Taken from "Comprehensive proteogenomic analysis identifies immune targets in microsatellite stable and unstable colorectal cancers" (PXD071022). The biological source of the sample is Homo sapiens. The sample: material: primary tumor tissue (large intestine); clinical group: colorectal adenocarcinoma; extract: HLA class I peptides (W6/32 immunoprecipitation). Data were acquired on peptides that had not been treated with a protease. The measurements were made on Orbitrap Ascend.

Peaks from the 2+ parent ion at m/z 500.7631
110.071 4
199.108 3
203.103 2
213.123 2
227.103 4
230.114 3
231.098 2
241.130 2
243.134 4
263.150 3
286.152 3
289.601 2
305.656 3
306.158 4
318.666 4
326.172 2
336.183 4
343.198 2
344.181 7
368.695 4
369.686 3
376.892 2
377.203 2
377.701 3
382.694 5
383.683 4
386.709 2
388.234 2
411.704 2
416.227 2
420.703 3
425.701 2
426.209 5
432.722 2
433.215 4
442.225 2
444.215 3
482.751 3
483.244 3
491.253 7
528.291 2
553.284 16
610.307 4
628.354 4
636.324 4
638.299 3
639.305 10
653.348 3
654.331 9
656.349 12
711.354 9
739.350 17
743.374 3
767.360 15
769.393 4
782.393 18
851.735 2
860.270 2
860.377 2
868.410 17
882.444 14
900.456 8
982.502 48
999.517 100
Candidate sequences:
1. TRSAHTQSL | confident, 99%
Calculated mass: 999.5098 Da
Bonds covered: 6 of 8
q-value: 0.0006
Neutral mass: 999.512 Da
Stretches of unproven order: T1-R2, S8-L9
Assigned peaks: immonium H at 110.071; b2-NH3+ at 241.130; b6-H2O++ at 318.666; b7-H2O++ at 382.694; a4+ at 388.234; b4+ at 416.227; b8-H2O++ at 426.209; b5+ at 553.284; b6-H2O+ at 636.324; y6-NH3+ at 639.305; b6+ at 654.331; y6+ at 656.349; y7+ at 743.374; b7+ at 782.393; y8-NH3+ at 882.444